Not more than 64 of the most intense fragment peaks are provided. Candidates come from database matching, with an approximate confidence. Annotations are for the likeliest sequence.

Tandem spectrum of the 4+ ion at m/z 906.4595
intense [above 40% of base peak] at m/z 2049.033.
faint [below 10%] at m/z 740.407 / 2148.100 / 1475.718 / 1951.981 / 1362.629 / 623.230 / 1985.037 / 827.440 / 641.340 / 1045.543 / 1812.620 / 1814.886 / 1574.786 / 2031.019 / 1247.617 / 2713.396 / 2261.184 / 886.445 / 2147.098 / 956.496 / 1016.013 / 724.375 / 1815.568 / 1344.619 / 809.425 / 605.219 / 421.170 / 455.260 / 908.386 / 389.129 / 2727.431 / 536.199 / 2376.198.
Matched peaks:
389.129,internal ADSD
421.170,internal SFAD
455.260,b_4
536.199,internal M[Oxidation]HHN
641.340,b_5
740.407,b_6
809.425,b_7-H2O
827.440,b_7
956.496,b_8-H2O
1016.013,y_18-H2O++
1045.543,b_9
1344.619,b_12-H2O
1362.629,b_12
1475.718,b_13
1574.786,b_14
1951.981,y_17
1985.037,y_18-CH4SO
2031.019,y_18-H2O
2049.033,y_18
2148.100,y_19
2261.184,y_20
2376.198,y_21
Candidate peptides:
1. QVVQWVSFADSDIVPPASTWVFPTLGIM[Oxidation]HHNK | 0.85
Modified residues: oxidation on M28
Theoretical neutral mass: 3621.8079 Da
Precursor error: +0.3 ppm
Bonds covered: 10 of 31
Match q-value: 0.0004
Protein match: Elongation factor 1-gamma (Eef1g, Q9D8N0)
Protein positions: 94-125
Order not shown by the fragments: Q1-Q4, F8-A9, D10-S11, P16-K32

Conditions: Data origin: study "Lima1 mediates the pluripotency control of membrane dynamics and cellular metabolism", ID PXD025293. The biological material was derived from Mus musculus. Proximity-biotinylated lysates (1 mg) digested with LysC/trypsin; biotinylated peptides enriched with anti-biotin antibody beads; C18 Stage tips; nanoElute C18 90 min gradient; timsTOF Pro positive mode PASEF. The sample: treatment: proximity-dependent biotinylation of Lima1 interactors; extract: anti-biotin antibody enrichment of biotinylated peptides. The proteins had been digested by trypsin. MS instrument: timsTOF Pro. Fragments with a clear isotope pattern were recalculated as singly charged ions.